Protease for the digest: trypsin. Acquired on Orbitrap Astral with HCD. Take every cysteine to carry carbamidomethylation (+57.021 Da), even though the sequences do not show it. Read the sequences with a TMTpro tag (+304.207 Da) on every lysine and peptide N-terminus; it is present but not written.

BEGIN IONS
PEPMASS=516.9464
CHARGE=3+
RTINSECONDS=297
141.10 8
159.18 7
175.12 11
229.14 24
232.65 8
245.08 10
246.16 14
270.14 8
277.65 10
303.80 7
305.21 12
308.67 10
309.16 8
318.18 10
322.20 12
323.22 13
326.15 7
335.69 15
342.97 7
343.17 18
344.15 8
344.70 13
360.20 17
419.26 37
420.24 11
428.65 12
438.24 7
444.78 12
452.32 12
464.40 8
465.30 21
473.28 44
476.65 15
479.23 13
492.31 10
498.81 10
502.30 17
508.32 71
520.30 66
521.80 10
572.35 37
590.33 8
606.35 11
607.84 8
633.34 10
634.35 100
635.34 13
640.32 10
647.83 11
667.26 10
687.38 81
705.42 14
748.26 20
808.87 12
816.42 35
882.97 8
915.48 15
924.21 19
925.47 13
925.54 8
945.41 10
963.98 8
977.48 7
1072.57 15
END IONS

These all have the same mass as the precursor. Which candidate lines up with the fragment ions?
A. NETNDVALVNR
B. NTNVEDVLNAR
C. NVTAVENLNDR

B (NTNVEDVLNAR). The number of matched b and y ions is 4 for A, 12 for B and 2 for C.

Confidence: very high, 99%
Annotated peaks: 175.12 [y_1], 245.08 [int. ED], 246.16 [y_2], 305.21 [tag ion], 343.17 [y_3-NH3], 344.15 [int. VED], 360.20 [y_3], 419.26 [b_1], 473.28 [y_4], 492.31 [a_2], 502.30 [b_2-H2O], 520.30 [b_2], 572.35 [y_5], 606.35 [a_3], 634.35 [b_3], 687.38 [y_6], 816.42 [y_7], 915.48 [y_8], 977.48 [b_6]